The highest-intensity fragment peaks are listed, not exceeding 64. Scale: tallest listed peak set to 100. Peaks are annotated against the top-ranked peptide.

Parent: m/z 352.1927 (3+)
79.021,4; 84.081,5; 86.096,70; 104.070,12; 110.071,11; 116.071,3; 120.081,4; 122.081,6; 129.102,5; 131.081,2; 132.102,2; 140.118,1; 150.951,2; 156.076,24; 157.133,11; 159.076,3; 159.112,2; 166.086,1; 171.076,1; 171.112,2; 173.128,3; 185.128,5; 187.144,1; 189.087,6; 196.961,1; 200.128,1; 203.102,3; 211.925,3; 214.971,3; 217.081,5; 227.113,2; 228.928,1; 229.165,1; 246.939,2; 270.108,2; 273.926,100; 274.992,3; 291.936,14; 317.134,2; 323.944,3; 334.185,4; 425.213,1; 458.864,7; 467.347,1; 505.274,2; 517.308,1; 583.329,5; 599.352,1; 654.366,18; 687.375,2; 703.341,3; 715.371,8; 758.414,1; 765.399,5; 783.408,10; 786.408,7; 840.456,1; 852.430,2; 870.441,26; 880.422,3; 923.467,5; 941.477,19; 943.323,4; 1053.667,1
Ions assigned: y1 (156.076); y2 (227.113); y5 (583.329); y6 (654.366); y7 (783.408); y8 (870.441); y9 (941.477); b2 (185.128); b7 (715.371); y7-H2O (765.399); y8-H2O (852.430); y9-H2O (923.467); a2 (157.133); a7 (687.375); int. AS-CO (131.081); int. AS (159.076); int. SE-CO (189.087); int. SE (217.081); imm(L/I) (86.096); imm(H) (110.071)
Sequence: IASEASRLAH
Assignment confidence: very high, 99%
Other candidates: none
PTMs: none | Formula: C44H75N15O15 | Monoisotopic mass: 1053.5567 Da | Precursor neutral mass: 1053.556 Da | Residues whose order the peaks leave open: S6-R7

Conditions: The study covers Homo sapiens and Human immunodeficiency virus 1. Sample conditions: strain: CD4.221-C*12:02; material: B lymphoblastoid cells; treatment: HIV-1 NL4-3 infection; genotype: virus wild type; time: 3 days post infection; extract: HLA class I peptides (W6/32 immunoprecipitation); fraction: even fraction pool. Digestion protocol: none (no protease). Recorded on Q Exactive HF.